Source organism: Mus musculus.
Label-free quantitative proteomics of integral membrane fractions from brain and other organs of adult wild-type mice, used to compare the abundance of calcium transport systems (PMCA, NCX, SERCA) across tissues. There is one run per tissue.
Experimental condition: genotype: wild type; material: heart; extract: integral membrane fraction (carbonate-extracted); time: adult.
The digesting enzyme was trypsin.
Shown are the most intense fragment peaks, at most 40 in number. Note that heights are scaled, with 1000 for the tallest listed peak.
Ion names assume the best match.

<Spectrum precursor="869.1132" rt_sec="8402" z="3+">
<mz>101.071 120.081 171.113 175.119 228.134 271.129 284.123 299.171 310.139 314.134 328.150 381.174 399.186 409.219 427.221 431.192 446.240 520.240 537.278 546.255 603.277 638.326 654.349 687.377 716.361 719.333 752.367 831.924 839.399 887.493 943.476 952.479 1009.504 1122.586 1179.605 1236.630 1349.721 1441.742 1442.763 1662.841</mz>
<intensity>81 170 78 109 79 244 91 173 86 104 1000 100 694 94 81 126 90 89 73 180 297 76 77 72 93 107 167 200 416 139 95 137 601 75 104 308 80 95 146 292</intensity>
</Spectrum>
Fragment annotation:
m/z 101.071: Imm-Q
m/z 120.081: Imm-F
m/z 171.113: int LG
m/z 175.119: y1
m/z 228.134: int QV
m/z 271.129: b2
m/z 299.171: int GLQ
m/z 310.139: b3-H2O
m/z 314.134: int PSE
m/z 328.150: b3
m/z 381.174: b4-H2O
m/z 399.186: b4
m/z 409.219: y3
m/z 427.221: int PSEL
m/z 446.240: int FGLQ
m/z 537.278: y4
m/z 546.255: b5
m/z 603.277: b6
m/z 638.326: y5
m/z 716.361: b7
m/z 752.367: y6
m/z 831.924: y16++
m/z 839.399: y7
m/z 952.479: y8
m/z 1009.504: y9
m/z 1122.586: y10
m/z 1179.605: y11
m/z 1236.630: y12
m/z 1349.721: y13
m/z 1662.841: y16
Call: [+27.9949]-ELGAFGLQVPSELGGLGLSNTQYAR (90%)
Calculated monoisotopic mass: 2604.3184 Da
Explained intensity: 86%
Cleavages seen: 19 of 24
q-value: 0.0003
Taxon: Mus musculus
Neutral mass: 2604.318 Da